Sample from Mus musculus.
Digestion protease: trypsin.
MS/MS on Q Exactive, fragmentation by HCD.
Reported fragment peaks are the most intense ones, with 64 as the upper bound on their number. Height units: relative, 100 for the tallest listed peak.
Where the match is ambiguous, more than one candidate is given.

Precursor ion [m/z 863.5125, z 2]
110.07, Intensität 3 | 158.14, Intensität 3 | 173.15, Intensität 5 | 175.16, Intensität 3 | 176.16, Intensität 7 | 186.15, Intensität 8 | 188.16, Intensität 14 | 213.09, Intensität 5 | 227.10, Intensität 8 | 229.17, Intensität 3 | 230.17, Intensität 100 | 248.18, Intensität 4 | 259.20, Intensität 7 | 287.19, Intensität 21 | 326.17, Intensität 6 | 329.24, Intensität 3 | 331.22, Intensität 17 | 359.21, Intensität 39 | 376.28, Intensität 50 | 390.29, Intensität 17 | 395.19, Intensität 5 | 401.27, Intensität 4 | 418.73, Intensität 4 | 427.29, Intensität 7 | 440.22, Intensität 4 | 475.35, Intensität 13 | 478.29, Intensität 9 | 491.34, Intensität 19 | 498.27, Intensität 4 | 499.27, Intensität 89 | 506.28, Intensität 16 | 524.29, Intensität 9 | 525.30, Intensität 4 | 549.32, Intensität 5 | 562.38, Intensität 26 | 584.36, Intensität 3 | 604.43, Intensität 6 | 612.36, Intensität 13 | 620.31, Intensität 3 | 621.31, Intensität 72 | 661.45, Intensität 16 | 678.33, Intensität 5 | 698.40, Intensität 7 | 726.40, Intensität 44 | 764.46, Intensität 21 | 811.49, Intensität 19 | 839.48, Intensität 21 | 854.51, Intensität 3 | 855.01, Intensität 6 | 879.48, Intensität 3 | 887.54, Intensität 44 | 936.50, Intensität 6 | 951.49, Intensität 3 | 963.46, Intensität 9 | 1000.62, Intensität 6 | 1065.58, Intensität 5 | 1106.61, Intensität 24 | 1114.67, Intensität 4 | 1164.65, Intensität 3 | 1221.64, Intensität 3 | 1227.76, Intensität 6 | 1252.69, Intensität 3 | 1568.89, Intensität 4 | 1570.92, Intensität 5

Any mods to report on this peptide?
Yes, list a TMT 6/10/11-plex tag on the N-terminus and a TMT 6/10/11-plex tag on K12.

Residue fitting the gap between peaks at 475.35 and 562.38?
The spacing of 87.03 matches serine (S), whose residue mass is 87.03.

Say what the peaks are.
* 213.09 = internal PD
* 227.10 = internal PE
* 230.17 = whole tag
* 259.20 = a1
* 287.19 = b1
* 326.17 = internal PDI
* 376.28 = y1
* 440.22 = internal PDIN
* 475.35 = y2
* 499.27 = b3
* 549.32 = y8-NH3(2+)
* 562.38 = y3
* 584.36 = a4
* 612.36 = b4
* 661.45 = y4
* 698.40 = a5
* 726.40 = b5
* 811.49 = a6
* 839.48 = b6
* 854.51 = prec-H2O(2+)
* 855.01 = prec-H2O(2+) iso1
* 887.54 = y6
* 1000.62 = y7
* 1065.58 = b8
* 1114.67 = y8
* 1164.65 = b9
* 1227.76 = y9

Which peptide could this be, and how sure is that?
(+229.16)-GPDINLPEVSVK(+229.16) (confident, 99%)

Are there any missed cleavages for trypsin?
Count: 0.

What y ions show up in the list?
y1, y2, y3, y4, y6, y7, y8 and y9.

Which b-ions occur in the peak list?
b1, b3, b4, b5, b6, b8 and b9.